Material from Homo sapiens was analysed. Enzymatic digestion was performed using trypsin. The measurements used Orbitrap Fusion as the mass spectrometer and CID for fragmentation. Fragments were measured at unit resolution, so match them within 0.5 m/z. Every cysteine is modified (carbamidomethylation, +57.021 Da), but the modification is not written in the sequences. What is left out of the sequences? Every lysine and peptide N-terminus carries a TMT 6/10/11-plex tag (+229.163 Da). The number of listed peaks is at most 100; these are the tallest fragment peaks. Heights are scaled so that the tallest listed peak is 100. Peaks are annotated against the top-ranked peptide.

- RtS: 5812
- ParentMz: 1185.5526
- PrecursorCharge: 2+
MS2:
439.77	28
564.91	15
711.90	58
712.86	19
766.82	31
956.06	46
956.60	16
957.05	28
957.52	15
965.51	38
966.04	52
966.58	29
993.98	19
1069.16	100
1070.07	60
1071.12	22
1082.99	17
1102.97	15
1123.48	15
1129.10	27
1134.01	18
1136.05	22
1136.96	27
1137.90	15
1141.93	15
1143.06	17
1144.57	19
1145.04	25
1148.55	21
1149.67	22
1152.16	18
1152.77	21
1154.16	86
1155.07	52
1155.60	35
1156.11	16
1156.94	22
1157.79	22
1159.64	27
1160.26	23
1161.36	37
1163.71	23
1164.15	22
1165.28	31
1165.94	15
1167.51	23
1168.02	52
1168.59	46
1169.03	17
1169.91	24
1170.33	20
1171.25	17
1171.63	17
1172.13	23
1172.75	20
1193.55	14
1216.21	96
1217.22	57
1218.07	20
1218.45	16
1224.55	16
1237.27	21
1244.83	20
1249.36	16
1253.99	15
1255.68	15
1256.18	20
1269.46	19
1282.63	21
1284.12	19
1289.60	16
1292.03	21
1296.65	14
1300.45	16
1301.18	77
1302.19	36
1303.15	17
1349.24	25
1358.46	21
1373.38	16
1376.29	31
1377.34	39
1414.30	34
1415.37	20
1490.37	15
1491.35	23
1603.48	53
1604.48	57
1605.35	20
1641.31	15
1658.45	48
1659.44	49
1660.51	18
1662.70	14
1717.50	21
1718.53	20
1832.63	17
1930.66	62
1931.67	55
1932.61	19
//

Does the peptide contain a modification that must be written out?
Yes, the peptide is modified: oxidation on M4.

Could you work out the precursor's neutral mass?
From (m/z − 1.00728) × 2 we get 2369.091 Da.

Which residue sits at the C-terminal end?
Phenylalanine, written F.

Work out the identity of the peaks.
439.77 y3 +CNF, 766.82 y6 +NNV, 993.98 y8 +NI, 1154.16 y9 +C, 1301.18 y10 +F, 1414.30 y11 +L, 1658.45 y13 +PF, 564.91 b3 +FST, 711.90 b4 +M[Oxidation], 956.06 b6 +PF, 1069.16 b7 +L, 1216.21 b8 +F, 1376.29 b9 +C, 1490.37 b10 +N, 1603.48 b11 +I, 1717.50 b12 +N, 1930.66 b14 +NV, 712.86 b4 13C, 1070.07 b7 13C, 1155.07 y9 13C, 1217.22 b8 13C, 1302.19 y10 13C, 1415.37 y11 13C, 1604.48 b11 13C, 1659.44 y13 13C, 1718.53 b12 13C, 1931.67 b14 13C

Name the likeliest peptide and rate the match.
FSTM[Oxidation]PFLFCNINNVCNF
How sure: 0.98

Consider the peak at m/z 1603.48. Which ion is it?
m/z 1603.48 is assigned as b11, that is, the first 11 residues (FSTMPFLFCNI), charge 1+.

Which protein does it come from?
Collagen alpha-1(IV) chain (COL4A1, P02462), residues 1497 to 1513.

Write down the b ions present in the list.
b3, b4, b6, b7, b8, b9, b10, b11, b12 and b14.